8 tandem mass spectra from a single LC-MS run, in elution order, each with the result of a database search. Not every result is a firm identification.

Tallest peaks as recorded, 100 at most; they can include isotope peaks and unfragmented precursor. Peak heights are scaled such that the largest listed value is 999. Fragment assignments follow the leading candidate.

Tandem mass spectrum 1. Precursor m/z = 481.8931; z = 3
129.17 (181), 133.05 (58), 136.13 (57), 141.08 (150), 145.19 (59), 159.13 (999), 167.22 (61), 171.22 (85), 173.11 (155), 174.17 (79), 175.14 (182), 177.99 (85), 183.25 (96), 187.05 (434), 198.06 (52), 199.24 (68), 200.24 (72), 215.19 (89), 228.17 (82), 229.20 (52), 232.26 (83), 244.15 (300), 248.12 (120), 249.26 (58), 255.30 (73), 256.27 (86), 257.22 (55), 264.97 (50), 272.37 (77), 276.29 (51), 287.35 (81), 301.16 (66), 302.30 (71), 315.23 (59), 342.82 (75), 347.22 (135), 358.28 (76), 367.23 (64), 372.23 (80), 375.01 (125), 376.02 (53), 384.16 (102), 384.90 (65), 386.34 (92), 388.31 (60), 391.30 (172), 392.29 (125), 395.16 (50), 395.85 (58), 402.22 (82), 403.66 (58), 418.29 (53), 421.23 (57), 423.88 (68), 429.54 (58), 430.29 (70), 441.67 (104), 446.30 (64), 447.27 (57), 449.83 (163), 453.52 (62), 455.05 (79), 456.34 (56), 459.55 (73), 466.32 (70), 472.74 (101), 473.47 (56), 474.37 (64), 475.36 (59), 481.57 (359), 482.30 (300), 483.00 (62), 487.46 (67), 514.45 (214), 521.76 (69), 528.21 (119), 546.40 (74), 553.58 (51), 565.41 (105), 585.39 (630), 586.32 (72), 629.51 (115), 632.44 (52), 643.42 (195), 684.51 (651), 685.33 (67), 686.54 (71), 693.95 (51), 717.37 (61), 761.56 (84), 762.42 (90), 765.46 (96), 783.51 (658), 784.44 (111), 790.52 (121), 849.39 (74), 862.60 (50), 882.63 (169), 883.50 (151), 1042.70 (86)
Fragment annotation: 175.14 y1 +R, 391.30 y3 +SE, 528.21 y4 +H, 585.39 y5 +G, 684.51 y6 +V, 783.51 y7 +V, 882.63 y8 +V, 1042.70 y9 +C[Carbamidomethyl], 565.41 y10^2+ +S, 629.51 y12^2+ +GA, 187.05 b2 +DA, 244.15 b3 +G, 315.23 b4 +A, 402.22 b5 +S, 449.83 b10-18^2+, 159.13 a2, 586.32 y5 M+1, 685.33 y6 M+1, 784.44 y7 M+1
Rank 1: DAGASC[Carbamidomethyl]VVVGHSER, 99%
Calculated monoisotopic mass: 1442.6572 Da; Backbone bonds with an ion: 11 of 13

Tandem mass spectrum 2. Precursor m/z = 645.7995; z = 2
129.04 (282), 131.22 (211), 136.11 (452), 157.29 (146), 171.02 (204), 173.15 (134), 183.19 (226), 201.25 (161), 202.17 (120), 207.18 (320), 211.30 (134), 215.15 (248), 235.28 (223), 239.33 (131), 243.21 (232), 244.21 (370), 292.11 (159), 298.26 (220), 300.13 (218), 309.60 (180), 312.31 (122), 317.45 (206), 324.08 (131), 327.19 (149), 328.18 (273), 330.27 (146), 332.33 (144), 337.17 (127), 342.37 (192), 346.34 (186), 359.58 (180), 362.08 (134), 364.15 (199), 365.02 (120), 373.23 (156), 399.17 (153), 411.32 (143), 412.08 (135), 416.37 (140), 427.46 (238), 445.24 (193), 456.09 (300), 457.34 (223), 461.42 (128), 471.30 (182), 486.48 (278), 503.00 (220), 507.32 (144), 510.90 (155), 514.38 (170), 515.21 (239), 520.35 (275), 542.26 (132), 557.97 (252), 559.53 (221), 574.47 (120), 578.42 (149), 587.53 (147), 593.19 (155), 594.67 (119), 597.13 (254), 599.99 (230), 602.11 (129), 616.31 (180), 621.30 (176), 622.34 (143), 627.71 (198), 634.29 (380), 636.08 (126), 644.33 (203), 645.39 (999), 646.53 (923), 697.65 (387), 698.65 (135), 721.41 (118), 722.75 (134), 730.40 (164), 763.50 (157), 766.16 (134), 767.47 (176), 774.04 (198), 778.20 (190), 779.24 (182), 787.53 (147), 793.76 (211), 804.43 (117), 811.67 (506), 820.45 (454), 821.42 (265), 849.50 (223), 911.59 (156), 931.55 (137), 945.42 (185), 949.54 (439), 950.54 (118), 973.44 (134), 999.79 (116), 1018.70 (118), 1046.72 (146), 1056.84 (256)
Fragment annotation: no ion series assigned
Rank 1: unidentified

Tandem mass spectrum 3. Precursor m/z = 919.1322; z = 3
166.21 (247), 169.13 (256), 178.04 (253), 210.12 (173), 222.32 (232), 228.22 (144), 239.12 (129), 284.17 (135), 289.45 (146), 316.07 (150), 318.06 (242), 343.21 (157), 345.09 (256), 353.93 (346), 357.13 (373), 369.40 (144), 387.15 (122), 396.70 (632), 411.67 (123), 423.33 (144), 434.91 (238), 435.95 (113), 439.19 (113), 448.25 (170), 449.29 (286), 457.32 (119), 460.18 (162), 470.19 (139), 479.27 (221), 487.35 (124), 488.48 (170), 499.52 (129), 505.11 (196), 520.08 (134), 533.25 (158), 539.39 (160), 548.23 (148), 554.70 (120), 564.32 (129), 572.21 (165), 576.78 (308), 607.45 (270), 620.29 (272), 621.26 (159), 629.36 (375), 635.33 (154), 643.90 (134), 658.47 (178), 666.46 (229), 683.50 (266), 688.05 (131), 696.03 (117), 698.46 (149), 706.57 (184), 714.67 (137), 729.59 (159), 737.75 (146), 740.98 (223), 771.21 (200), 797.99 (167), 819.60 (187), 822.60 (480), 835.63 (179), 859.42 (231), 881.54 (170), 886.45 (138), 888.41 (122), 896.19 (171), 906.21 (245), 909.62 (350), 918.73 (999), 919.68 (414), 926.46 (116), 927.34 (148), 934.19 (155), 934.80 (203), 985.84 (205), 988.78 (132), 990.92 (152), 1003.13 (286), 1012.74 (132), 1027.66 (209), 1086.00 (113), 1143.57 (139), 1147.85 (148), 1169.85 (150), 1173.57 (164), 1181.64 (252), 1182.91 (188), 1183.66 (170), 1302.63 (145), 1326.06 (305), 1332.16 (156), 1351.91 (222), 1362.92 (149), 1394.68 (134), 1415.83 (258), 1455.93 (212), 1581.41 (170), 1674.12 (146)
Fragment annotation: no ion series assigned
Rank 1: unknown

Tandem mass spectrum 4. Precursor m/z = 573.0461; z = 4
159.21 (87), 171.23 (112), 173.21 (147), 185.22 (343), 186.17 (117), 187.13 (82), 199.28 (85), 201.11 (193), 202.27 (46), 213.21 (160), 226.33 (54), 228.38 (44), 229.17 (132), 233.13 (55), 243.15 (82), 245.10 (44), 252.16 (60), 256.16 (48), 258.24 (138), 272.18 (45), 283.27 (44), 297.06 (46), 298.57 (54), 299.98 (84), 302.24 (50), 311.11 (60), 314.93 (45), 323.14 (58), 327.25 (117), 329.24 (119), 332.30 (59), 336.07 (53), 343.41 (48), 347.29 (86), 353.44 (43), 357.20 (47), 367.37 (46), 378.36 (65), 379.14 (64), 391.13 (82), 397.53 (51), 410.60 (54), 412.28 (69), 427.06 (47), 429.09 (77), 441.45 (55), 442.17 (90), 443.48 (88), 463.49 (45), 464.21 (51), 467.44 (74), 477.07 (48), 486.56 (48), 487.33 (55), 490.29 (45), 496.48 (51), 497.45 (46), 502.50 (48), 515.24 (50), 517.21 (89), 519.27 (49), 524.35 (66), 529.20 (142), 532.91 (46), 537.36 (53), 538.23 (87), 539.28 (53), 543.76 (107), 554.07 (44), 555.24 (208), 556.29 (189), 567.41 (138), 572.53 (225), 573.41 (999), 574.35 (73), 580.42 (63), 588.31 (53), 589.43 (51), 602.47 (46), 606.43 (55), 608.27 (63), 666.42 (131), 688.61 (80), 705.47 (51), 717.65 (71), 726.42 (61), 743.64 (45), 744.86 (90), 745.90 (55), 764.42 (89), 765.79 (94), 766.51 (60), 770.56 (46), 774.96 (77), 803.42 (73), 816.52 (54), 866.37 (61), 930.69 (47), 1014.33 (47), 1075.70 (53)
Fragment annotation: 666.42 y6, 803.42 y7 +H, 602.47 y11^2+, 774.96 y14^2+ +PTF, 213.21 b2 +LV, 543.76 b11^2+, 185.22 a2, 272.18 a3
Rank 1: LVSLGLGTPTFEAEAHGPAHER, 50%

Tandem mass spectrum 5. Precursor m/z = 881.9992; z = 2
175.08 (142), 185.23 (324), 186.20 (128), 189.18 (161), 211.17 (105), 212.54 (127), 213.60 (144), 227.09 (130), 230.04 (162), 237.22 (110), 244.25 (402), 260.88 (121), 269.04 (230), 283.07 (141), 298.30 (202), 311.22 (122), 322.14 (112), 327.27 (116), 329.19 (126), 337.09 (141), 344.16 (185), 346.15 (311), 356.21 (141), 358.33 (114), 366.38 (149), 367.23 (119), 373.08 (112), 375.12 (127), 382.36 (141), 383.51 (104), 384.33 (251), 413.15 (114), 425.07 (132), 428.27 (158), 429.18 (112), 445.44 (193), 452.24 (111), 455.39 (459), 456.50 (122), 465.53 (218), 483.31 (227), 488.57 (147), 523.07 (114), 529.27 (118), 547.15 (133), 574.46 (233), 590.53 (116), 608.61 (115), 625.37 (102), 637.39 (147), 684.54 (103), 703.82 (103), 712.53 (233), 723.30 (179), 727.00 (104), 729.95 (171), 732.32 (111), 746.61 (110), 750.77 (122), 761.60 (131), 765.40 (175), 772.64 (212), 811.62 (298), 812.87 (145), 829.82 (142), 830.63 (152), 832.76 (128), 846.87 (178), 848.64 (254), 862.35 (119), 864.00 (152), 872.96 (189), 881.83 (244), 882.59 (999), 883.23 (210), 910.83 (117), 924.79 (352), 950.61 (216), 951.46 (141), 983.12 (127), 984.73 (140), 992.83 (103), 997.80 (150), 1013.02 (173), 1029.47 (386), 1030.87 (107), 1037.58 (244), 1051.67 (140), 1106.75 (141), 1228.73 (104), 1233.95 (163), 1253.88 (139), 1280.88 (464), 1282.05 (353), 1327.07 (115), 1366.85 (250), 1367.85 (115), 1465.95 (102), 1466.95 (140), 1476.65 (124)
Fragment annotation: no ion series assigned
Rank 1: unassigned

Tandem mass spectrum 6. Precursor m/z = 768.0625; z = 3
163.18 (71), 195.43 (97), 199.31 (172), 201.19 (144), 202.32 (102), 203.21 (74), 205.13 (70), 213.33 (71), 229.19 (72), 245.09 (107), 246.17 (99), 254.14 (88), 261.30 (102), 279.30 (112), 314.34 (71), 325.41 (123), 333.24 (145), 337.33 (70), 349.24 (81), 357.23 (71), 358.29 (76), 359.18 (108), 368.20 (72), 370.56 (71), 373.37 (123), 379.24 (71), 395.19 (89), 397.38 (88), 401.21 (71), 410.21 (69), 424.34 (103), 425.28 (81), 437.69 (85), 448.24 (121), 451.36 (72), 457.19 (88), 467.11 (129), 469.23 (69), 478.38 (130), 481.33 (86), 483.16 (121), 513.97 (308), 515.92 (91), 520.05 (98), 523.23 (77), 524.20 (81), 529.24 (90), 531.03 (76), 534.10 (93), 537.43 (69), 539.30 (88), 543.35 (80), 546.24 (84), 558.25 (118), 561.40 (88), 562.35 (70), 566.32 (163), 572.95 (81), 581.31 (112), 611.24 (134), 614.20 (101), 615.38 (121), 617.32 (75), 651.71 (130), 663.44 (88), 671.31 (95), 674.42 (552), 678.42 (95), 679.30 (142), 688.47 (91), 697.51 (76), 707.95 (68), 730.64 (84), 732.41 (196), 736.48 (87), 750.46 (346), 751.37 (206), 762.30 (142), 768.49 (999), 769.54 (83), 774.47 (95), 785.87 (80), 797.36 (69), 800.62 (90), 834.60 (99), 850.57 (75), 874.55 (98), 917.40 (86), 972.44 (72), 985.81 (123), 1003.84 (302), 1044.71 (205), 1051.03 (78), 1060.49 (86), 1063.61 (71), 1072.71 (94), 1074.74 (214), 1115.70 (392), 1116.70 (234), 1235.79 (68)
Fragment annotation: 333.24 y3 +SAR, 448.24 y4 +D, 561.40 y5 +L, 674.42 y6 +L, 874.55 y8 +TV, 1003.84 y9 +E, 1074.74 y10 +A, 678.42 b6, 1044.71 b10, 1115.70 b11 +A, 1116.70 b11 M+1
Rank 1: GPVYC[Carbamidomethyl]TPPTAALAETVLLDSAR, 98%
Calculated monoisotopic mass: 2301.1675 Da; Backbone bonds with an ion: 10 of 21

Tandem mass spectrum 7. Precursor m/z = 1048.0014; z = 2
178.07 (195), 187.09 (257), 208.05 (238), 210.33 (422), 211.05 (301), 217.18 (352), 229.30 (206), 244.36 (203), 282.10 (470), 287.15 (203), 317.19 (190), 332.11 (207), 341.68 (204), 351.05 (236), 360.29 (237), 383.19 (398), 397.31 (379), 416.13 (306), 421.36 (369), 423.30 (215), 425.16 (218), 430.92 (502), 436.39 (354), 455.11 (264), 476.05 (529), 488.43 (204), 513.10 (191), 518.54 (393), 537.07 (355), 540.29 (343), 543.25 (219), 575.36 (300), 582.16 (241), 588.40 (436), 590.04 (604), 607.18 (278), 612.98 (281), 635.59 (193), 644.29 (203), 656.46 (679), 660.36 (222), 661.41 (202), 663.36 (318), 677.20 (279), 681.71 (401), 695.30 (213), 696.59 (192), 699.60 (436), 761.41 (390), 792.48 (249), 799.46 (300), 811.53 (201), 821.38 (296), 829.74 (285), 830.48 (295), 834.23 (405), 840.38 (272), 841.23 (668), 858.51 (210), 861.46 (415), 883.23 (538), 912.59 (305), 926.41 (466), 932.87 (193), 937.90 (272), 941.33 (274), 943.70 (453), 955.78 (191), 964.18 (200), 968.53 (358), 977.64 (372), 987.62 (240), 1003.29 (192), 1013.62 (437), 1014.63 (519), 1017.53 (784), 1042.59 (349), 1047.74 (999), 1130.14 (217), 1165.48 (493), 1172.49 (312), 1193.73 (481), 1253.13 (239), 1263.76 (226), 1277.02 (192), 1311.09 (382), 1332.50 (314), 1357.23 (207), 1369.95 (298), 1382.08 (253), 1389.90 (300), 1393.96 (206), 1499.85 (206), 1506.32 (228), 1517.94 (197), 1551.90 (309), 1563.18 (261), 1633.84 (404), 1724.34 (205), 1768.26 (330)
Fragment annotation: no ion series assigned
Rank 1: no reliable match

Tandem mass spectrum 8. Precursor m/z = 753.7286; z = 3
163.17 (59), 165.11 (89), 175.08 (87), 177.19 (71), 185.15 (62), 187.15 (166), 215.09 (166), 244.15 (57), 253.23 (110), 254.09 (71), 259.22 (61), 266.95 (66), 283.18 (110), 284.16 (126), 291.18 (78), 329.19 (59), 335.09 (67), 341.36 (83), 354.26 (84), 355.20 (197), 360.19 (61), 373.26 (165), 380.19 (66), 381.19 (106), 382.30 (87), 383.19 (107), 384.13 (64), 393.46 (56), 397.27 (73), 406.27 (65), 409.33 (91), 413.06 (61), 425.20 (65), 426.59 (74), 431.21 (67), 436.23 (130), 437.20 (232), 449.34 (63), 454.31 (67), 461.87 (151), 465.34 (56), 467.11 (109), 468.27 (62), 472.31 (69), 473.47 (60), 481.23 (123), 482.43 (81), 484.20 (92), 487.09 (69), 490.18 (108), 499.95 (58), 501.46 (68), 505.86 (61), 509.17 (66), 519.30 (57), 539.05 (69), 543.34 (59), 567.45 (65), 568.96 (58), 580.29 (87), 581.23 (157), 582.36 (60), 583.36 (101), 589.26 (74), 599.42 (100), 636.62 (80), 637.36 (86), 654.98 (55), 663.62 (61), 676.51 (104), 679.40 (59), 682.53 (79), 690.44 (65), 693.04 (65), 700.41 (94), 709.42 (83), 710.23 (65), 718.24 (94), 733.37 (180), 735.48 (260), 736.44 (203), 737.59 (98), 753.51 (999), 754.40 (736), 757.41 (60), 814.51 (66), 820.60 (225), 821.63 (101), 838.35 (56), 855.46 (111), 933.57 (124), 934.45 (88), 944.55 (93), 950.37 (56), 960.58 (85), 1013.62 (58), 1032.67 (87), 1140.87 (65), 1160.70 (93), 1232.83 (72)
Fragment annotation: 490.18 y4, 676.51 y6 +VS, 733.37 y7 +G, 820.60 y8 +S, 933.57 y9 +L, 1032.67 y10 +V, 1160.70 y12 +GA, 581.23 y12^2+, 215.09 b2 +DV, 373.26 b4 +SA, 472.31 b5 +V, 700.41 b7 +DL, 757.41 b8 +G, 454.31 b5-18, 654.98 b15-18^2+, 187.15 a2, 821.63 y8 M+1, 934.45 y9 M+1
Rank 1: DVSAVDLGVTAAGAVLSGVSDEVK, 98%
Calculated monoisotopic mass: 2258.1642 Da; Backbone bonds with an ion: 12 of 23

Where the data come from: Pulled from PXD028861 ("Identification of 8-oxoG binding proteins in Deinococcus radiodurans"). Sample organism: Deinococcus radiodurans R1 = ATCC 13939 = DSM 20539. Conditions of this sample: strain: R1 (ATCC 13939); material: whole-cell lysate; genotype: wild type; treatment: 8-oxoG-modified RNA bait; medium: TGY; time: harvested at OD600 0.8; extract: RNA affinity pull-down eluate. The proteins underwent trypsin digestion. Ion dissociation was performed by HCD. Fragment m/z values are accurate only to about 0.5.